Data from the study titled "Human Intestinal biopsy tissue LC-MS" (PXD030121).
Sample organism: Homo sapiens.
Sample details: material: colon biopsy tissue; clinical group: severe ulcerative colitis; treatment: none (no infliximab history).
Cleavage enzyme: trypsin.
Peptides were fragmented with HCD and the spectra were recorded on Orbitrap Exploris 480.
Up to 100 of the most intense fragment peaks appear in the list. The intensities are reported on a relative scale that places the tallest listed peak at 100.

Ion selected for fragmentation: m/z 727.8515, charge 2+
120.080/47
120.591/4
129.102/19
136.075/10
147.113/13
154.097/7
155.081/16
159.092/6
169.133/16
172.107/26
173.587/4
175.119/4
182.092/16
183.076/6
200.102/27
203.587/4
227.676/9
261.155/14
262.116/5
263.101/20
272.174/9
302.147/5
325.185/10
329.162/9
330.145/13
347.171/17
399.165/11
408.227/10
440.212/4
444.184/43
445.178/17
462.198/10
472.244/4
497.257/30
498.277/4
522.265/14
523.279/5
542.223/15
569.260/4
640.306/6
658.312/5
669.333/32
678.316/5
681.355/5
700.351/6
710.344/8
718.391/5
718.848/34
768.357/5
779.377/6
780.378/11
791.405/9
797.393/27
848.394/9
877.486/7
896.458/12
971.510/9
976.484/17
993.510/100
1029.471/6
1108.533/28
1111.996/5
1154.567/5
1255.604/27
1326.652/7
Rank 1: QAFDPVQFNFNK
ID confidence: 99%
Runners-up: n/a
Modified residues: none
Calculated monoisotopic mass: 1453.6990 Da
Mass error: -7.3 ppm
Share of listed intensity explained: 77%
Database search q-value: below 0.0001
From protein: GDP-D-glucose phosphorylase 1 (GDPGP1, Q6ZNW5)
Location: 117-128
Matched peaks:
mz,ion
120.080,imm F
129.102,y1-H2O
147.113,y1
172.107,a2
182.092,b2-H2O
183.076,b2-NH3
200.102,b2
261.155,y2
262.116,int FN
263.101,int FD
325.185,int PVQ
329.162,b3-H2O
330.145,b3-NH3
347.171,b3
408.227,y3
440.212,int DPVQ
444.184,b4-H2O
445.178,b4-NH3
462.198,b4
497.257,y8(2+)
522.265,y4
542.223,b5-NH3
640.306,b6-H2O
658.312,b6
669.333,y5
718.848,precursor-H2O(2+)
768.357,b7-H2O
797.393,y6
896.458,y7
976.484,y8-NH3
993.510,y8
1029.471,b9-H2O
1108.533,y9
1255.604,y10
1326.652,y11